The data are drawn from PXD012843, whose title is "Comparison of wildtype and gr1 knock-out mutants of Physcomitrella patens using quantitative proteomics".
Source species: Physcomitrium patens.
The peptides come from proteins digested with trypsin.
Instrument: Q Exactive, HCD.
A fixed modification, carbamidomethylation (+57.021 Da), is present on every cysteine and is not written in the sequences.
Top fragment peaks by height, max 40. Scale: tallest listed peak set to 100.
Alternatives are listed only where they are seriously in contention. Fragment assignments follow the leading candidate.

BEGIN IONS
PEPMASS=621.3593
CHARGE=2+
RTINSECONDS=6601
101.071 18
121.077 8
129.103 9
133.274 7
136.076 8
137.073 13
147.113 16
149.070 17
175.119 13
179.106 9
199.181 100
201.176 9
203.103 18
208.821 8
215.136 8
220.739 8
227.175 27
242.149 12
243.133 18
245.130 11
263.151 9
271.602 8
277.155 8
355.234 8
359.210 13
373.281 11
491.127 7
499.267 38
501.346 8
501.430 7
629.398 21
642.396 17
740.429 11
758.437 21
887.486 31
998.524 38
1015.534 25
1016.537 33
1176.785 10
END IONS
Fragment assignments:
- 147.113: y1 +K
- 373.281: y3 +LL
- 629.398: y7
- 758.437: y8 +E
- 887.486: y9 +E
- 1015.534: y10 +Q
- 227.175: b2 +II
- 355.234: b3 +Q
- 129.103: y1-H2O
- 740.429: y8-H2O
- 998.524: y10-NH3
- 499.267: y10-H2O^2
- 199.181: a2
- 242.149: int(IQ)
- 101.071: Q immonium
Candidates, best first:
- IIQEEGAGALLK: near certain, 99%
Modifications: none | Chemical formula: C55H96N14O18 | Theoretical neutral mass: 1240.7027 Da | Mass error: +1.1 ppm | Explained intensity: 58% | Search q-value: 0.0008 | Protein's organism: Physcomitrium patens | Observed mass: 1240.704 Da | Residues whose order the peaks leave open: G6-A9